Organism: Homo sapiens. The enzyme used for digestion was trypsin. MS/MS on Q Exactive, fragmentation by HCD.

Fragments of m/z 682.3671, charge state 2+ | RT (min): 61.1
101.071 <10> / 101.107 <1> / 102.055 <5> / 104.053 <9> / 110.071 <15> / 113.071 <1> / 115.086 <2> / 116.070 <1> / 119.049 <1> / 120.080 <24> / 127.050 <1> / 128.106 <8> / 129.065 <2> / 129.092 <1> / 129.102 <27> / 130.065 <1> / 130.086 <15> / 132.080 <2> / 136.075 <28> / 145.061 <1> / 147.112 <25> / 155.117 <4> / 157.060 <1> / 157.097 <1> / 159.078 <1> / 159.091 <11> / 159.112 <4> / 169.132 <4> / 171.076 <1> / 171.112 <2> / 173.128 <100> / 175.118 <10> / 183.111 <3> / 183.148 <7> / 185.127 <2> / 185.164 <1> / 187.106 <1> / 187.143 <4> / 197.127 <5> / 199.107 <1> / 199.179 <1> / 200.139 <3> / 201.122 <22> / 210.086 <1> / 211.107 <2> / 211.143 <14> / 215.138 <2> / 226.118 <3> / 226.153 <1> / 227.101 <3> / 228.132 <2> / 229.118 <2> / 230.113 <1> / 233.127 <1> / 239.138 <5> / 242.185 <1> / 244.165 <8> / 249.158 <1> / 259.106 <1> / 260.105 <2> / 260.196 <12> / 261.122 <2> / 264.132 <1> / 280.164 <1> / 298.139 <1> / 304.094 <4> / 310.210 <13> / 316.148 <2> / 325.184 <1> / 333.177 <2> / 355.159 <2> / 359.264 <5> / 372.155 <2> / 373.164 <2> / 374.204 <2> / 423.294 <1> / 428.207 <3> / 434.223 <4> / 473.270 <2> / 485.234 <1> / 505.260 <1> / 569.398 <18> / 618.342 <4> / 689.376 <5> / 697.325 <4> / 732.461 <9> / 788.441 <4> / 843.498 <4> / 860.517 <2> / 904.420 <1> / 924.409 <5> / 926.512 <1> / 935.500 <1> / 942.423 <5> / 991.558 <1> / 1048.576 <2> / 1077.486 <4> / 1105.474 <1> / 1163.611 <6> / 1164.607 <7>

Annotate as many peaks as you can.
147.112	y1+ +K
260.196	y2+ +I
359.264	y3+ +V
569.398	y5+ +PI
732.461	y6+ +Y
860.517	y7+ +Q
991.558	y8+ +M
1048.576	y9+ +G
1163.611	y10+ +D
201.122	b2+ +SI
316.148	b3+ +D
129.102	y1-H2O+
130.086	y1-NH3+
242.185	y2-H2O+
843.498	y7-NH3+
183.111	b2-H2O+
298.139	b3-H2O+
355.159	b4-H2O+
173.128	a2+
183.148	internal-PI-CO
211.143	internal-PI
229.118	internal-ID
233.127	internal-YP-CO
260.105	internal-MQ
261.122	internal-YP
304.094	internal-DGM
310.210	internal-PIV
374.204	internal-YPI
423.294	internal-PIVI
473.270	internal-YPIV
101.071	imm Q
101.107	imm K
104.053	imm M
136.075	imm Y
1164.607	y10+ isotope

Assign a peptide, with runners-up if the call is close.
SIDGMQYPIVIK
How sure: 99%
Next best: n/a

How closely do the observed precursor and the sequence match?
theoretical_mz=682.3681; error=-1.5 ppm.